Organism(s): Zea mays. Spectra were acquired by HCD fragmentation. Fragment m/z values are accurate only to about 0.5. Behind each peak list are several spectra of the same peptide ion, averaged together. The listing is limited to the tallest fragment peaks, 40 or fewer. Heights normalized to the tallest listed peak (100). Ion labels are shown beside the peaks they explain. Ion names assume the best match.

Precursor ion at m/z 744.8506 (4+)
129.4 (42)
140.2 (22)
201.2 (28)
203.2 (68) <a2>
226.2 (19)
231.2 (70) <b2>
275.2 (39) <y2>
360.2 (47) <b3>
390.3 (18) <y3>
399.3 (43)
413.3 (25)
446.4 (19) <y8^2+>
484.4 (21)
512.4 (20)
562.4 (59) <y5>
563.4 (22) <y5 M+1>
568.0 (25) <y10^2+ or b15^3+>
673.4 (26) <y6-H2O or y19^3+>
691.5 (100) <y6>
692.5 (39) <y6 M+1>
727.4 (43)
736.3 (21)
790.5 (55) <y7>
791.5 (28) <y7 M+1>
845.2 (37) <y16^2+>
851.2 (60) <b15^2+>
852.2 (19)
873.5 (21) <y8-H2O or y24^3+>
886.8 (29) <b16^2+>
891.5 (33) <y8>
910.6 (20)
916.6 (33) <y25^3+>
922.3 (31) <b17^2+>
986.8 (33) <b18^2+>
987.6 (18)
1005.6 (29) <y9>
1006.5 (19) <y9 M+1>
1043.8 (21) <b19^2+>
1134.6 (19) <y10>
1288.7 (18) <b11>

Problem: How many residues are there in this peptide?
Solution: Its length is 27 residues.

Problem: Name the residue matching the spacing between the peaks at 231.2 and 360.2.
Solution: Here the gap is 129.0, a match for glutamate (E) with its residue mass of 129.0.

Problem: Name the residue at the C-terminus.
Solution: Lysine, i.e. K.

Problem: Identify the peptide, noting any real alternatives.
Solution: TEEVEDKKEEAPTVDAAENTVEGDDKK (confident)

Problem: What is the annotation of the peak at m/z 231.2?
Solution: m/z 231.2 is assigned as b2, that is, the first 2 residues (TE), charge 1+.

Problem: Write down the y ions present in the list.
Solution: y2, y3, y5, y6, y7, y8, y9, y10, y16 and y25.

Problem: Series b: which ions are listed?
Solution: b2, b3, b11, b15, b16, b17, b18 and b19.

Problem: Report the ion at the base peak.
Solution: Peak m/z 691.5 -> y6: the last 6 residues (EGDDKK), charge 1+.